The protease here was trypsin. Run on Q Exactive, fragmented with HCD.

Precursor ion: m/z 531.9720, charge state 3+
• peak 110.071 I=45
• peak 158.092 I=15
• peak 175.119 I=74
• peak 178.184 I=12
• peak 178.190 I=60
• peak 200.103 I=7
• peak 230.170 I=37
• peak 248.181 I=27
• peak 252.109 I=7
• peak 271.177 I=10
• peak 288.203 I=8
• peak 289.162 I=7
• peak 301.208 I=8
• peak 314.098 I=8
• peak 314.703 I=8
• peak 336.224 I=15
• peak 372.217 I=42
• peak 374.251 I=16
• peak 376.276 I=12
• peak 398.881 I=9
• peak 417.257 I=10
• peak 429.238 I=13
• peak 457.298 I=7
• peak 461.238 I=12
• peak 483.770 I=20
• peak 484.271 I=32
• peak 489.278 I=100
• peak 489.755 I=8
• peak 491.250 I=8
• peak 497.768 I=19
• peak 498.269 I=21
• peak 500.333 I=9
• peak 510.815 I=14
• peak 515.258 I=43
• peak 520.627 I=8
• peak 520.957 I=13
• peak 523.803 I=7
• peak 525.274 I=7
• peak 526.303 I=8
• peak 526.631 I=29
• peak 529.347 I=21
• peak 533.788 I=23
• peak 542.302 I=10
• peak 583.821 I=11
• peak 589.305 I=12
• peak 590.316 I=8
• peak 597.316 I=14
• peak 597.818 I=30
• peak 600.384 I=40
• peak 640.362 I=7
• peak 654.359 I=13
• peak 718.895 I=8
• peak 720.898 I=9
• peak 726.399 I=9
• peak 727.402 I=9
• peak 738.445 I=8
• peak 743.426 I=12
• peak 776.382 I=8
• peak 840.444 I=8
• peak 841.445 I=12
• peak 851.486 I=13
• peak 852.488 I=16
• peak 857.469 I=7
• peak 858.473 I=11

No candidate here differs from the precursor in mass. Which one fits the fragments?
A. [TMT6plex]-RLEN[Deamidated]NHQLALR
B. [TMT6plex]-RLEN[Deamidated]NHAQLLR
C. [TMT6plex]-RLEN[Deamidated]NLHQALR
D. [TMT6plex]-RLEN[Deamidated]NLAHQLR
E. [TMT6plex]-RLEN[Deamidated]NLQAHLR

Answer: B

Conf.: firm, 99%
Fragment annotation:
- y1, 175.12
- immonium H, 110.07
- b4²⁺, 372.22
- y5, 600.38
- intact tag, 230.17
- b6²⁺+i, 498.27
- y4, 529.35
- b6²⁺, 497.77
- y1-NH3, 158.09
- b8²⁺, 597.32
- y7, 851.49
- b5²⁺, 429.24
- b4, 743.43
- y2-NH3, 271.18
- b4-NH3, 726.40
- precursor-NH3³⁺, 526.30
- y2, 288.20
- b5-NH3, 840.44
- b3²⁺, 314.70
- b5, 857.47